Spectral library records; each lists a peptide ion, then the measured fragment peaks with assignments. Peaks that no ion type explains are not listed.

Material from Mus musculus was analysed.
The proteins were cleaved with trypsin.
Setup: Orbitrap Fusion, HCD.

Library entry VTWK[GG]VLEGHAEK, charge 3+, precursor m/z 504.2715
110.071 → 100 (imm H)
682.844 → 90 (b11(2+))
882.469 → 80 (y8)
783.401 → 75 (y7)
670.313 → 54 (y6)
129.102 → 48 (y1-H2O)
173.128 → 43 (a2)
159.092 → 41 (imm W)
541.272 → 40 (y5)
1124.607 → 33 (y9)
655.847 → 28 (y10(2+))
562.807 → 27 (y9(2+))
271.140 → 26 (y5(2+))
201.123 → 26 (b2)
Est. probability: 0.99